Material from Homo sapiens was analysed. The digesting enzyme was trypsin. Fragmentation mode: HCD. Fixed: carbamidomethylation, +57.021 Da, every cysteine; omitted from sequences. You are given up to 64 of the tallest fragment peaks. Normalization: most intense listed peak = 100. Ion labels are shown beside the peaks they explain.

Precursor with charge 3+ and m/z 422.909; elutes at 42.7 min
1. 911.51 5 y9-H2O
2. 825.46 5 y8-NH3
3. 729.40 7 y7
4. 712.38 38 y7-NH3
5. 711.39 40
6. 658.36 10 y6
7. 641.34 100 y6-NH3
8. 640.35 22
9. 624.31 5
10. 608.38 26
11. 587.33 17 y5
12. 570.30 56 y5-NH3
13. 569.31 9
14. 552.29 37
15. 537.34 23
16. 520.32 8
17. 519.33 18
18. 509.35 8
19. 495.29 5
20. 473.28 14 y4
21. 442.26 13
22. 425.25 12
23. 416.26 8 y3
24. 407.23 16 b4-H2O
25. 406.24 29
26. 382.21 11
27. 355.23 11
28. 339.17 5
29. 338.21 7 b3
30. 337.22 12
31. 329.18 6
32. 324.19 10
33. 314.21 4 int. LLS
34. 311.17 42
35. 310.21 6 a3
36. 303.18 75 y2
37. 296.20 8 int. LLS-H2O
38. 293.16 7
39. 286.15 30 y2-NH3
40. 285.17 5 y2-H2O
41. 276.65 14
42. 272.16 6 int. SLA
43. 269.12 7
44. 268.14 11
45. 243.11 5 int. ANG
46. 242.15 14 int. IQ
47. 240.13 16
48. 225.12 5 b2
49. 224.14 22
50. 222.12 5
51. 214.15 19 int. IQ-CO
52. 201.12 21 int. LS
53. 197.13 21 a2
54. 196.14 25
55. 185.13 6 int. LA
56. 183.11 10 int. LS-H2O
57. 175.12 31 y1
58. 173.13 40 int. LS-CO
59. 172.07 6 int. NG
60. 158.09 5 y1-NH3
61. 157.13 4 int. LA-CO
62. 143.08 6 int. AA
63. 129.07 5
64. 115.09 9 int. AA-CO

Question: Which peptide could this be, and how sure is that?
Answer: [-17.0265]-QLLSLAANGIQR
Certainty: 99%
Competing matches: none

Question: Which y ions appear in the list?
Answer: y1, y2, y3, y4, y5, y6 and y7.